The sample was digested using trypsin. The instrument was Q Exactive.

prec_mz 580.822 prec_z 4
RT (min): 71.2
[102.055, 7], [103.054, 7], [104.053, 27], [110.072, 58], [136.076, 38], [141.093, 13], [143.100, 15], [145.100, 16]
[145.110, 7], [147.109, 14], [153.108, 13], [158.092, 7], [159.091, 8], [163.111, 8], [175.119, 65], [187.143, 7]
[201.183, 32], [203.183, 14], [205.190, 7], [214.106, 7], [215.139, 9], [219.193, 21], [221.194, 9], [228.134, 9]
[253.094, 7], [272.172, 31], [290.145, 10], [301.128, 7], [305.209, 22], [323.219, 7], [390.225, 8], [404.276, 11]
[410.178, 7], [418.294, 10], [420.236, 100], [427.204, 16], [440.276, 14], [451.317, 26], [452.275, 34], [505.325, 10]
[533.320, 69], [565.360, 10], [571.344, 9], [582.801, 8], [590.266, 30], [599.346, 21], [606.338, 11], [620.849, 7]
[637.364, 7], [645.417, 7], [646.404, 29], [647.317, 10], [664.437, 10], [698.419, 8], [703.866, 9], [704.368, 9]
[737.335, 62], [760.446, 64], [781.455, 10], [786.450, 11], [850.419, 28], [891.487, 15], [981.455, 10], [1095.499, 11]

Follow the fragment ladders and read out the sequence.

Neutral mass 2319.259 Da (precursor m/z 580.822, 4+).

y ladder as read from the C-terminus, with water plus a proton (19.018) as the base:
y1 175.119: +156.101 = R
y2 290.145: +115.026 = D
y3 427.204: +137.059 = H
y4 590.266: +163.062 = Y
y5 737.335: +147.069 = F
y6 850.419: +113.084 = L/I
y7 981.455: +131.036 = M
y8 1095.499: +114.044 = N
Taking the last y ion from MH+ leaves 1224.77 = an open gap

What the steps support is <gap 1224.77>NMLFYHDR; they leave the rest open. Read L as L or I.

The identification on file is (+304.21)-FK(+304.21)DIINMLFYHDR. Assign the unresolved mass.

1224.77 Da is (+304.21)-FK(+304.21)DII, whose residues add up to 1224.769.
The whole peptide comes to 2319.266 Da, against 2319.259 measured.

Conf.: firm, 99%
Assigned peaks:
- y1, 175.119
- y2, 290.145
- y3, 427.204
- y3^2, 214.106
- y4, 590.266
- y5, 737.335
- y6, 850.419
- y7, 981.455
- y8, 1095.499
- b1, 452.275
- y1-NH3, 158.092
- y3-NH3, 410.178
- M immonium, 104.053
- H immonium, 110.072
- Y immonium, 136.076
- tag ion, 305.209